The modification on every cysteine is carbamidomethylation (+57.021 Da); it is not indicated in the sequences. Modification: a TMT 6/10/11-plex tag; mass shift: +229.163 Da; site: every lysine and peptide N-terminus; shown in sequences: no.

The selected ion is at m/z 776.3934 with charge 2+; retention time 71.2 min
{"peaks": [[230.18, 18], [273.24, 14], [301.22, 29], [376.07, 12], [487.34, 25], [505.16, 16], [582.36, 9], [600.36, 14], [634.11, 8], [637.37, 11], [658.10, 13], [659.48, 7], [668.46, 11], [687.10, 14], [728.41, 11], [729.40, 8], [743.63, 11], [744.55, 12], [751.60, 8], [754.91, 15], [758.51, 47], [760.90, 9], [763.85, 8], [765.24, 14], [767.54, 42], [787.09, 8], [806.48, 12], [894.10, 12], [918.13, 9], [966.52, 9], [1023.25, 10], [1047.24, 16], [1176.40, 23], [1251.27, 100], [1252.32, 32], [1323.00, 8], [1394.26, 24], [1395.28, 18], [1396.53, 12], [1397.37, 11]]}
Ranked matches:
- APMEEMEEK (confident, 99%)
Monoisotopic mass: 1550.7726 Da
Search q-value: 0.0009
Species: Mus musculus
Interpreted peaks: 1251.27 y8; 767.54 precursor-H2O++; 1252.32 y8 13C; 301.22 b1; 1176.40 b8; 505.16 y2; 1047.24 b7; 765.24 y4; 658.10 b4; 376.07 y1; 894.10 y5; 1023.25 y6; 918.13 b6; 634.11 y3; 787.09 b5

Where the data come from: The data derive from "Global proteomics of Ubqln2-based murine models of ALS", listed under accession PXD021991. The study covers Homo sapiens and Mus musculus. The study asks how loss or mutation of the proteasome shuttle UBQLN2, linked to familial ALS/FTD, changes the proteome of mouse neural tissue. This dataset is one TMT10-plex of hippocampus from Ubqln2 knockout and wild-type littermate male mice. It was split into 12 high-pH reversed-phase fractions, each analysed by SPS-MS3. Sample conditions: material: hippocampus; tmt channels: Ubqln2 knockout and wild type littermates mixed; method: TMT10-plex SPS-MS3, Orbitrap Fusion; fraction: 7. The peptides come from proteins digested with trypsin. Tandem mass spectra were obtained by CID. The fragment scans are low resolution (about ±0.5 m/z).